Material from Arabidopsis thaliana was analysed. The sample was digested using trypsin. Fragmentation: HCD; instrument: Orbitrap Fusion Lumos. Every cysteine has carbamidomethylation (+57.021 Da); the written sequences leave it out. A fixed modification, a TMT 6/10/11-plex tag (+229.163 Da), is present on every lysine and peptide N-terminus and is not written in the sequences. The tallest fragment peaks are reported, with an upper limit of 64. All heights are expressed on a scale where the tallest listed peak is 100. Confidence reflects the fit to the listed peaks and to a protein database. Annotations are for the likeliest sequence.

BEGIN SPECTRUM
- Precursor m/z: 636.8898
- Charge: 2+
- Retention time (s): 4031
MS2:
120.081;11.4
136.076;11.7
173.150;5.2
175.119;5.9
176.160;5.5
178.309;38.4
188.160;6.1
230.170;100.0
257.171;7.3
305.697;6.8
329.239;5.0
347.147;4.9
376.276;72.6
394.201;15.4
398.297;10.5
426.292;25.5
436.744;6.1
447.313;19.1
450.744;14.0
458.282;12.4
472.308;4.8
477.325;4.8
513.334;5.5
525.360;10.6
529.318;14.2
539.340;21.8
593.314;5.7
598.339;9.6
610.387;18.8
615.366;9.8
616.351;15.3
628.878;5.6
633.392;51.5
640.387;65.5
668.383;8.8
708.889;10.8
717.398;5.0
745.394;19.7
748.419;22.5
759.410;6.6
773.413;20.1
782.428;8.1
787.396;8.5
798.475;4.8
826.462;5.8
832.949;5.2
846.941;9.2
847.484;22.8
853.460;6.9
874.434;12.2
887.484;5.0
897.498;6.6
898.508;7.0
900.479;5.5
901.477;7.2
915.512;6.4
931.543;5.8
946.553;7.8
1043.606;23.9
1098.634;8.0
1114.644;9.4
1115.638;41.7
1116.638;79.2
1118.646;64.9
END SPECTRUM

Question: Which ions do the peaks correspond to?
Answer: 230.170 intact tag, 376.276 y1, 398.297 a2, 426.292 b2, 447.313 y2, 525.360 b3, 633.392 y3, 640.387 b4, 748.419 y4, 798.475 a5, 826.462 b5, 847.484 y5, 897.498 b6, 898.508 b6 13C, 946.553 y6

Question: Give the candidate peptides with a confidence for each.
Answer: PVVDWAK [almost certain]

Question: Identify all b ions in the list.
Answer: b2, b3, b4, b5 and b6.